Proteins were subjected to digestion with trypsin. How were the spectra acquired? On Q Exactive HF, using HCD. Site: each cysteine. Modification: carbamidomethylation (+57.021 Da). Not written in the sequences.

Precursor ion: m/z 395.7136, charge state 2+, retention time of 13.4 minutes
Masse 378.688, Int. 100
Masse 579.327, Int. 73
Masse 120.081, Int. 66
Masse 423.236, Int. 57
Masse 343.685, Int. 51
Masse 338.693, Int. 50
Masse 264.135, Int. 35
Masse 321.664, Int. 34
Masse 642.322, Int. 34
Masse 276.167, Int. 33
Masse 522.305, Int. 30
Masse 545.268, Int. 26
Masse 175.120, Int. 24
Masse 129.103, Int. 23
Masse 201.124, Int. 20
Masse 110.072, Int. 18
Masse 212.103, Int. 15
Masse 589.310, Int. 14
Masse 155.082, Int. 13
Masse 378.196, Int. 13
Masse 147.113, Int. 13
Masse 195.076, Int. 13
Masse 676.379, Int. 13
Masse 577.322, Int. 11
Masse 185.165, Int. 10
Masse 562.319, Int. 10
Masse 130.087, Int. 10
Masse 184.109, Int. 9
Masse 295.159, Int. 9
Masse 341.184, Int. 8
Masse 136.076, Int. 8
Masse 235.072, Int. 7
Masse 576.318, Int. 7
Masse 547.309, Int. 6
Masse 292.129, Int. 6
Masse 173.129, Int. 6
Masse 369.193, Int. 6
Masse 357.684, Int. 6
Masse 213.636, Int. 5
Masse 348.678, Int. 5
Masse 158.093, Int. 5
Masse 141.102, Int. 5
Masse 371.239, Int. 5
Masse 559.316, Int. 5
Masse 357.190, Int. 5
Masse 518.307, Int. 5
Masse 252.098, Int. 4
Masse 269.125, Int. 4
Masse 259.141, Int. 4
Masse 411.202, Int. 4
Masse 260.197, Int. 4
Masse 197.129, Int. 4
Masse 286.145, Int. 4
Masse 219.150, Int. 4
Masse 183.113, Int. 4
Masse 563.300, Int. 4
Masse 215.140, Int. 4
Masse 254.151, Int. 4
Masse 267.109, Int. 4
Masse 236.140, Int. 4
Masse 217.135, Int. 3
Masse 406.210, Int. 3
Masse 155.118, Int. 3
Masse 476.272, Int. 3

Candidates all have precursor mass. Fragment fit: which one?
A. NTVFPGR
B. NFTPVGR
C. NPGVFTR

C, which is NPGVFTR.

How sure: confident, 99%
Ions assigned:
Imm-F: 120.081
PG internal: 155.082
y1-NH3+: 158.093
y1+: 175.120
a2+: 184.109
b2-NH3+: 195.076
b2+: 212.103
b3-NH3+: 252.098
PGV internal: 254.151
y2-NH3+: 259.141
b3+: 269.125
y2+: 276.167
y6++: 338.693
y3-NH3+: 406.210
y3+: 423.236
y4+: 522.305
y5+: 579.327
y6+: 676.379